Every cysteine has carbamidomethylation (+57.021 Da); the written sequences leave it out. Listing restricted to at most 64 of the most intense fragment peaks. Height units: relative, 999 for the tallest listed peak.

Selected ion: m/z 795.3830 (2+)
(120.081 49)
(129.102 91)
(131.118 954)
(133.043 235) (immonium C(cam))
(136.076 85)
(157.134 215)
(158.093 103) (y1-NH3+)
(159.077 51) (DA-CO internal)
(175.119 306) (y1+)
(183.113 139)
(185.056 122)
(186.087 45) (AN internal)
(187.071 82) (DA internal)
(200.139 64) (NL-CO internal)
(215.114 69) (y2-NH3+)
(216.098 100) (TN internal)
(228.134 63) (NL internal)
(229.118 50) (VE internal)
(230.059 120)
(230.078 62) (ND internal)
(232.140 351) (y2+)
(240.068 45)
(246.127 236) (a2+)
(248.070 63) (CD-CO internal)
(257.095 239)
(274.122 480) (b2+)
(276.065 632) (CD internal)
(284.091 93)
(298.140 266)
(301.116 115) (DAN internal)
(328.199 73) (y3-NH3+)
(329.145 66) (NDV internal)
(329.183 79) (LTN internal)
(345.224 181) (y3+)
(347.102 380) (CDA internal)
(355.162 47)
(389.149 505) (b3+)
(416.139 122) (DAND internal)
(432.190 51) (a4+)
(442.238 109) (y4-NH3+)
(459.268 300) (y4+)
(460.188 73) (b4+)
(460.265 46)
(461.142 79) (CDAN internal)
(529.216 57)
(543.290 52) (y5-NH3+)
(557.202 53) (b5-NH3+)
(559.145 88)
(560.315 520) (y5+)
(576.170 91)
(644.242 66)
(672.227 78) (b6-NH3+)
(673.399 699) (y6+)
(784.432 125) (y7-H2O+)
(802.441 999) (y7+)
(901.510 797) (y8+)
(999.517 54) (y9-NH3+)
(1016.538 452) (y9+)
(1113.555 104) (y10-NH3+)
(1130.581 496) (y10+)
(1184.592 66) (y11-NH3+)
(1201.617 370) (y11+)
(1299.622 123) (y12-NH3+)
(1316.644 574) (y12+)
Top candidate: LCDANDVELTNLGR
Confidence: confident, 99%
Not ruled out: n/a
PTMs: only the fixed ones
Theoretical neutral mass: 1588.7515 Da
Mass error: -0.0 ppm
Matched intensity: 79%
Protein's organism: Treponema denticola

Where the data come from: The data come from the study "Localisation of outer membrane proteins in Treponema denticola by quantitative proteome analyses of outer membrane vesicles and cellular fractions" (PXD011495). The sample was taken from Treponema denticola ATCC 35405. The sample: strain: ATCC 35405. The proteins underwent trypsin digestion. The mass spectrometer was Q Exactive.